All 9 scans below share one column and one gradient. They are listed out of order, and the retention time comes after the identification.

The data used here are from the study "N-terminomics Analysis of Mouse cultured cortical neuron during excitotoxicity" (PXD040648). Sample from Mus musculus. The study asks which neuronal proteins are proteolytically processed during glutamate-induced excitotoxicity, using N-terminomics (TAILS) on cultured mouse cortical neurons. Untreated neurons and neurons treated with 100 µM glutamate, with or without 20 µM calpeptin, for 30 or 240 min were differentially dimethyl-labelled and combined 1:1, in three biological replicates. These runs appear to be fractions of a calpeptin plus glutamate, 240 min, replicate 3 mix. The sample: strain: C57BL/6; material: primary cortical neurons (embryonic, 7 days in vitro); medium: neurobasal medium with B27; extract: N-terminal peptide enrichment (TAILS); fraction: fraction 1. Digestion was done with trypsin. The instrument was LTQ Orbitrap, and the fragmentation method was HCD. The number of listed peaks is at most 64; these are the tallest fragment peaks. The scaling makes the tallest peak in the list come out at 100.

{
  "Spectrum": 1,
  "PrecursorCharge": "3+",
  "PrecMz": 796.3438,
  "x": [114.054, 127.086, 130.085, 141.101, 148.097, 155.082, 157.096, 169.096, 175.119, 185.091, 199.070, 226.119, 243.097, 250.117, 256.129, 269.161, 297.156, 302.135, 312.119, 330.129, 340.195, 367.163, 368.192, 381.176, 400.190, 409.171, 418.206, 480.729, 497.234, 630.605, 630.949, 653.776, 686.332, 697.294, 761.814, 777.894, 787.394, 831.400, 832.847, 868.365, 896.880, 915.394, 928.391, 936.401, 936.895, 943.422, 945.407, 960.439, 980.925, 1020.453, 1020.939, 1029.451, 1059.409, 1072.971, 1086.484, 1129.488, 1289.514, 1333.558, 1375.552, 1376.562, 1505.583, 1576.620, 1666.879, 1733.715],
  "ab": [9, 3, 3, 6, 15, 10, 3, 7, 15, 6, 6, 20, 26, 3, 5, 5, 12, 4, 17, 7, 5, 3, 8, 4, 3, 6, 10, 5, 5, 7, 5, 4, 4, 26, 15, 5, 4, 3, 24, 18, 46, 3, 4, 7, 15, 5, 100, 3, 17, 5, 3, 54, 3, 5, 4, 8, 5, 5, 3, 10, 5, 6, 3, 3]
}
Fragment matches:
114.054: b1
127.086: internal-PG-CO
141.101: internal-PA-CO
155.082: internal-PG
157.096: internal-SP-CO
169.096: internal-PA
175.119: y1
185.091: internal-SP
226.119: internal-APG
243.097: b2
256.129: internal-SPA
297.156: internal-APGA
302.135: a3
312.119: b3-H2O
330.129: b3
368.192: internal-PGAAA
400.190: y4-H2O
409.171: b4-H2O
418.206: y4
480.729: y8++
497.234: internal-PGAAAE
653.776: y11++
697.294: y12++
761.814: y13++
831.400: y7
832.847: y15++
868.365: y16++
896.880: y17++
936.401: y18-H2O++
936.895: y18-NH3++
943.422: y8-NH3
945.407: y18++
960.439: y8
980.925: y19++
1020.453: y20-H2O++
1020.939: y20-NH3++
1029.451: y20++
1072.971: y21++
1129.488: y10-NH3
1289.514: y11-NH3
1375.552: y12-H2O
1376.562: y12-NH3
1505.583: y13-NH3
1576.620: y14-NH3
Rank 1: (+42.01)-AESPAPGAAAESC(+57.02)GEEQERGGER
Confidence: 99%
Lower-ranked matches: -
Retention time: 44.4 min

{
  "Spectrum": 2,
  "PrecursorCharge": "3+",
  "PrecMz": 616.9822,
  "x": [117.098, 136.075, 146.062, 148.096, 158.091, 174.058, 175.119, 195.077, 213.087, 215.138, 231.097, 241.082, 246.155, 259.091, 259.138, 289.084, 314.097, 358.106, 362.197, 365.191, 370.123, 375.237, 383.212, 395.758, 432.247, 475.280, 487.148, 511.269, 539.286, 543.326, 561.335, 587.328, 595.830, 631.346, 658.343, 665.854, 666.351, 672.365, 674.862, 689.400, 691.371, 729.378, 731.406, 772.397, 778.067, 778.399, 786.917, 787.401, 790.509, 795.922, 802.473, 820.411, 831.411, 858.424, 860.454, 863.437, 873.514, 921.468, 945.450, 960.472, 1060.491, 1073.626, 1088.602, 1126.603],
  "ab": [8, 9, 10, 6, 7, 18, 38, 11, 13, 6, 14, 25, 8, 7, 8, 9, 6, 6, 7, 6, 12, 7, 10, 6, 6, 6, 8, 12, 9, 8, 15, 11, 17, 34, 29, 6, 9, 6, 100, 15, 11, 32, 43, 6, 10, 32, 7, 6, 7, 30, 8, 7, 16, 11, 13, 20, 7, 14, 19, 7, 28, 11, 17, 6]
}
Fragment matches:
158.091: y1-NH3
175.119: y1
215.138: internal-TL
231.097: a2
241.082: b2-H2O
259.091: b2
259.138: y2-NH3
370.123: b3-H2O
539.286: y9++
595.830: y10++
631.346: y11++
665.854: y12-H2O++
666.351: y12-NH3++
674.862: y12++
691.371: y6
731.406: y13++
778.399: b14-H2O++
786.917: y14-H2O++
787.401: b14++
795.922: y14++
820.411: y7
860.454: y15++
921.468: y8
Rank 1: EEELSAIRTENSTLTR
Confidence: 99%
Lower-ranked matches: -
Retention time: 53.8 min

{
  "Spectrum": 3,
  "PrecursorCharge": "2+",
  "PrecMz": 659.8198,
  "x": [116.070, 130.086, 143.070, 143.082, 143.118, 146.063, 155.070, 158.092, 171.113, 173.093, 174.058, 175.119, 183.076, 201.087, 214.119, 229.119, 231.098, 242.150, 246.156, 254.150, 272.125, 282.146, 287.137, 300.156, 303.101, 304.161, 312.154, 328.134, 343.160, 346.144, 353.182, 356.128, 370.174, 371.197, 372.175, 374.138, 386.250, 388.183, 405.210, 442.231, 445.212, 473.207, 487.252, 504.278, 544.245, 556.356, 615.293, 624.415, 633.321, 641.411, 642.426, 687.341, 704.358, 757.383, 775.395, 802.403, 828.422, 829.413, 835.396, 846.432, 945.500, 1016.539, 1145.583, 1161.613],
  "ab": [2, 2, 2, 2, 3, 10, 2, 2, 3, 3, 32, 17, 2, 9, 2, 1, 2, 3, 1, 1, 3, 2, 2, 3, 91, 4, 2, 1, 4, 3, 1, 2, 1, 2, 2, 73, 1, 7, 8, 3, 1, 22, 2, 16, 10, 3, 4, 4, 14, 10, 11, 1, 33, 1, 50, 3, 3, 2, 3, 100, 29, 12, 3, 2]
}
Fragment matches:
143.082: internal-AA
143.118: internal-AV-CO
146.063: a1
158.092: y1-NH3
171.113: internal-AV
173.093: internal-EA-CO
174.058: b1
175.119: y1
183.076: internal-EA-H2O
201.087: internal-EA
214.119: internal-AAA
229.119: internal-EV
231.098: internal-TE
242.150: internal-AVA
272.125: internal-AAE
282.146: internal-EAV-H2O
287.137: y2-NH3
300.156: internal-EAV
303.101: b2
304.161: y2
343.160: internal-AAAE
346.144: a3
356.128: b3-H2O
374.138: b3
388.183: y3-NH3
405.210: y3
445.212: a4
473.207: b4
487.252: y4-NH3
504.278: y4
544.245: b5
633.321: y5
704.358: y6
757.383: y7-H2O
775.395: y7
828.422: y8-H2O
829.413: y8-NH3
846.432: y8
945.500: y9
1016.539: y10
1145.583: y11
Rank 1: (+42.01)-MEAVAAAEVTER
Confidence: 99%
Lower-ranked matches: -
Retention time: 96.7 min

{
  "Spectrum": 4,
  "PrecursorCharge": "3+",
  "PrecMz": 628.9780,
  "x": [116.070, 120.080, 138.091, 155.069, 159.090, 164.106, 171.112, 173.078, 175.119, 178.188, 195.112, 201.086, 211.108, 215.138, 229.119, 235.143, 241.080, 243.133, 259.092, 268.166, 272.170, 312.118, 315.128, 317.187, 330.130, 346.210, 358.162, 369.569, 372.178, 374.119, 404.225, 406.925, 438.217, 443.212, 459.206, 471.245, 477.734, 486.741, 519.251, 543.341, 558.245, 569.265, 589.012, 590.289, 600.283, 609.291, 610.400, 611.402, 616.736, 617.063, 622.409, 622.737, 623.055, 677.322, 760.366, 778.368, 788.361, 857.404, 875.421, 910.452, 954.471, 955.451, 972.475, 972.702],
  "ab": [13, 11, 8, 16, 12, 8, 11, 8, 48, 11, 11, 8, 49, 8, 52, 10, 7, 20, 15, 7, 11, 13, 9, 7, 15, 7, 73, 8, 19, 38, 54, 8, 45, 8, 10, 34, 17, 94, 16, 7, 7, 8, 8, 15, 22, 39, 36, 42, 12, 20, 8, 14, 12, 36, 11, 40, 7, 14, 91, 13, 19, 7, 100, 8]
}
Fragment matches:
175.119: y1
195.112: internal-PP
201.086: internal-EA
211.108: b2-H2O
215.138: internal-EL-CO
229.119: b2
241.080: internal-EE-H2O
243.133: internal-EL
259.092: internal-EE
312.118: internal-EEA-H2O
330.130: internal-EEA
358.162: b3
372.178: internal-ELE
404.225: y4
438.217: y9++
443.212: internal-LEEA
471.245: b4
477.734: y10-H2O++
486.741: y10++
519.251: y5
590.289: y6
600.283: b5
677.322: y7
760.366: y8-H2O
778.368: y8
857.404: y9-H2O
875.421: y9
954.471: y10-H2O
955.451: y10-NH3
972.475: y10
Rank 1: (+42.01)-SVELEEALPPTSADGTAR
Confidence: 99%
Lower-ranked matches: -
Retention time: 105.5 min

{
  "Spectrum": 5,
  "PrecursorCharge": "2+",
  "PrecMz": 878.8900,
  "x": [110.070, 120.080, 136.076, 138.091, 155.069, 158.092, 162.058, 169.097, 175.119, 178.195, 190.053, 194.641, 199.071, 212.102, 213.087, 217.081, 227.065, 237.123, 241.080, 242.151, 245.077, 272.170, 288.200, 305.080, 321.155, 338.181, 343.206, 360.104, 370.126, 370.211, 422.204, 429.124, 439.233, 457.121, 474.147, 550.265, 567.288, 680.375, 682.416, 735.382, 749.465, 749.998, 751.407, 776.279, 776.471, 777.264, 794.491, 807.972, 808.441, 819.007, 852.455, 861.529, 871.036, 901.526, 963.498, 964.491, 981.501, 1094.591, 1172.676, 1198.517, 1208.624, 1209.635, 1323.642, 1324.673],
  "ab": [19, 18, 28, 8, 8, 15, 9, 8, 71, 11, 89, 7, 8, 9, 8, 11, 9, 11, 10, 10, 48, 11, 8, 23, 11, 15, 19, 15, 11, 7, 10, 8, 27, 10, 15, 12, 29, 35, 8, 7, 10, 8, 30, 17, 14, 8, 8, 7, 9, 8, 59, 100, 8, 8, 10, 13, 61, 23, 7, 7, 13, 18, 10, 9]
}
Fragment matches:
136.076: immonium Y
158.092: y1-NH3
162.058: a1
175.119: y1
190.053: b1
217.081: internal-DE-CO
227.065: internal-DE-H2O
241.080: b2-CH4SO
242.151: internal-LQ
245.077: internal-DE
305.080: b2
321.155: y2-NH3
338.181: y2
360.104: internal-DED
370.126: b3-CH4SO
422.204: y3-NH3
439.233: y3
474.147: internal-DEDN
550.265: y4-NH3
567.288: y4
680.375: y5
751.407: y6
776.279: b6
852.455: y7
963.498: y8-H2O
981.501: y8
1094.591: y9
1208.624: y10
1209.635: y10 isotope
1323.642: y11
Rank 1: (+42.01)-M(+15.99)DEDNLETALQTYR
Confidence: 99%
Lower-ranked matches: -
Retention time: 104.3 min

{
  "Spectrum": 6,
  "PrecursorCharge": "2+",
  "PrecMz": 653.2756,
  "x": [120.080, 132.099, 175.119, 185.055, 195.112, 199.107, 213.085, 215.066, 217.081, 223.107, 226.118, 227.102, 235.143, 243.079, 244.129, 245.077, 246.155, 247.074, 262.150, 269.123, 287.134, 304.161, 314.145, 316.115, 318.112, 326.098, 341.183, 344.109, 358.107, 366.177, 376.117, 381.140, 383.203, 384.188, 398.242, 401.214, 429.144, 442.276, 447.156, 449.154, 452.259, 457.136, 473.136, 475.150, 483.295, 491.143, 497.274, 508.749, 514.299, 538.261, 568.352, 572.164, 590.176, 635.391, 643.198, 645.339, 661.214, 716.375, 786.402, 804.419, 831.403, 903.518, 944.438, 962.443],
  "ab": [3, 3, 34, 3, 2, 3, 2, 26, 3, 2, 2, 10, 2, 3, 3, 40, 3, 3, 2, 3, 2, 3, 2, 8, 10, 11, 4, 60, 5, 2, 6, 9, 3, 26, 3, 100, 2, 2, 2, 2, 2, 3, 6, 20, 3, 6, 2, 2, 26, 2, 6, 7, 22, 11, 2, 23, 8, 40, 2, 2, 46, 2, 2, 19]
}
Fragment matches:
175.119: y1
199.107: internal-PE-CO
215.066: b2
217.081: internal-DE-CO
227.102: internal-PE
245.077: internal-DE
247.074: internal-MD
287.134: y2-NH3
304.161: y2
316.115: a3
318.112: internal-MDA
326.098: b3-H2O
344.109: b3
358.107: internal-DEM-H2O
376.117: internal-DEM
383.203: y3-H2O
384.188: y3-NH3
401.214: y3
447.156: a4
449.154: internal-MDAM
457.136: b4-H2O
475.150: b4
491.143: internal-DEMD
497.274: y4-NH3
514.299: y4
572.164: b5-H2O
590.176: b5
643.198: b6-H2O
645.339: y5
661.214: b6
716.375: y6
831.403: y7
944.438: y8-H2O
962.443: y8
Rank 1: (+42.01)-GDEMDAMIPER
Confidence: 99%
Lower-ranked matches: -
Retention time: 94.2 min

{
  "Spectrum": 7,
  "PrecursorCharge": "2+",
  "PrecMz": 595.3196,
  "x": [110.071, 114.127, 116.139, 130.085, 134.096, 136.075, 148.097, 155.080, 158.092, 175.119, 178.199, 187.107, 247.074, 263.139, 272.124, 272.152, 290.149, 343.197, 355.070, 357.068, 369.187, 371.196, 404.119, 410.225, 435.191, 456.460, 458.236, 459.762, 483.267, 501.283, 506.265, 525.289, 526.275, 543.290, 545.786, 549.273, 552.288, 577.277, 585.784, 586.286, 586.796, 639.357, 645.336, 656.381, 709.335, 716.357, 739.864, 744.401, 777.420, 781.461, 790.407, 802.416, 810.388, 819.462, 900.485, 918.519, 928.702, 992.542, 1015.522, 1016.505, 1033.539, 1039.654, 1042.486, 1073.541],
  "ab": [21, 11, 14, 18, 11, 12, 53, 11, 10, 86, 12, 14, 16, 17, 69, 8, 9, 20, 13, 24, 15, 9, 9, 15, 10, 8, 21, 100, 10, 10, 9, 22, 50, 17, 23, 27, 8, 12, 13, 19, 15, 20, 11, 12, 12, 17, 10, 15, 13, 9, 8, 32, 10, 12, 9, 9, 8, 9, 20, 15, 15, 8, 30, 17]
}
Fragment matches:
136.075: immonium Y
158.092: y1-NH3
175.119: y1
263.139: internal-VY
272.124: b3
290.149: y2
343.197: a4
369.187: internal-PRD
371.196: b4
410.225: y6++
435.191: internal-GDVY
459.762: y7++
525.289: y4-H2O
526.275: y4-NH3
543.290: y4
545.786: y9++
586.796: p-NH3++
639.357: y5-NH3
656.381: y5
744.401: b7
802.416: y6-NH3
819.462: y6
900.485: b8
918.519: y7
1015.522: b9
1016.505: y8-NH3
1033.539: y8
1073.541: y9-NH3
Rank 1: VGDVYIPRDR
Confidence: 99%
Lower-ranked matches: -
Retention time: 41.1 min

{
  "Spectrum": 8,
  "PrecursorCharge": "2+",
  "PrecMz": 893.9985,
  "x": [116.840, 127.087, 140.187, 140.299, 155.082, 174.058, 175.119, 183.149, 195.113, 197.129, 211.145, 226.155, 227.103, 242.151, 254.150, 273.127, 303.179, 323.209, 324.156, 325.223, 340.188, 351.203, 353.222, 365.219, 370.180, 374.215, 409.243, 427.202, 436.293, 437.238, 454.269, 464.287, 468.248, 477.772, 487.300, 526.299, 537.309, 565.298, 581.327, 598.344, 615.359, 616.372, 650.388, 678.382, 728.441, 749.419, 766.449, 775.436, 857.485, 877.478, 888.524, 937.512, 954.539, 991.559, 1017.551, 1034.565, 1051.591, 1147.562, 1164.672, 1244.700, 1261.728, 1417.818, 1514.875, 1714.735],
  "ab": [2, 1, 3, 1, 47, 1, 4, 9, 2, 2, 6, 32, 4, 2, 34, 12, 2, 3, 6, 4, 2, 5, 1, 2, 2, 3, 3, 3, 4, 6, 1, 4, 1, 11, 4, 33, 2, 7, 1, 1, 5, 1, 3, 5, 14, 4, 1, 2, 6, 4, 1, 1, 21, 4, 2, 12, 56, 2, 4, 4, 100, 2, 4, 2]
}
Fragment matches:
127.087: internal-PG-CO
155.082: internal-PG
174.058: b1
175.119: y1
183.149: internal-PL-CO
195.113: internal-PP
197.129: internal-VP
211.145: internal-PL
227.103: internal-PE
242.151: internal-IQ
254.150: internal-VPG
273.127: b2
303.179: y2
324.156: internal-PPE
340.188: internal-PEI
351.203: internal-PGVP
353.222: internal-VPGV
370.180: b3
374.215: y3
427.202: b4
437.238: internal-LPPE
464.287: internal-PGVPL
468.248: internal-PEIQ
477.772: y8++
487.300: y4
526.299: y9++
565.298: internal-PPEIQ
581.327: internal-PEIQL
615.359: y5
678.382: internal-PPEIQL
728.441: y6
749.419: y14-NH3++
857.485: y7
937.512: y8-NH3
954.539: y8
1034.565: y9-NH3
1051.591: y9
1164.672: y10
1244.700: y11-NH3
1261.728: y11
1417.818: y13
1514.875: y14
Rank 1: (+42.01)-MVPGVPLPPEIQLAQR
Confidence: 99%
Lower-ranked matches: -
Retention time: 112.2 min

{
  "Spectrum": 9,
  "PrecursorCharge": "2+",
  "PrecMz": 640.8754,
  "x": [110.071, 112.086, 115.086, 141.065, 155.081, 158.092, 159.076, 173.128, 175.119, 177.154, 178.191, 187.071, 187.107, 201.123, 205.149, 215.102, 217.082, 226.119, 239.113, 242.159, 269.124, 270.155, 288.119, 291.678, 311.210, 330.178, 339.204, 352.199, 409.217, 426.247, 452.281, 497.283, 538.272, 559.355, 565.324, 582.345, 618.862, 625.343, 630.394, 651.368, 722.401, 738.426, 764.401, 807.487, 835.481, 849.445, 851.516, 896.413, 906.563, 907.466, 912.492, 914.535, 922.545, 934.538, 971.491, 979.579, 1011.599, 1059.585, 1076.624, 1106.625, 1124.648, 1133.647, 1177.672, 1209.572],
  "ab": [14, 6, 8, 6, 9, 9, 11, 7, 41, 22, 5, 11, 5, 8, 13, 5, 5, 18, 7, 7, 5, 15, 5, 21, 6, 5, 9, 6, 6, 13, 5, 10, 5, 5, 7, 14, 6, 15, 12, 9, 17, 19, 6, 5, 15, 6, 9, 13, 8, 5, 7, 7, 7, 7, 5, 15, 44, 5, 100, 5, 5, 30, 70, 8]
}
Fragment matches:
112.086: immonium R-NH3
158.092: y1-NH3
175.119: y1
242.159: a2
269.124: internal-PGN
270.155: b2
330.178: y3-NH3
538.272: b5
559.355: y5
630.394: y6
651.368: b6
722.401: b7
807.487: a8
835.481: b8
914.535: y9
934.538: b9
1011.599: y10
1106.625: b11
Rank 1: (+42.01)-ARPGNIALVTAR
Confidence: 99%
Lower-ranked matches: -
Retention time: 64.8 min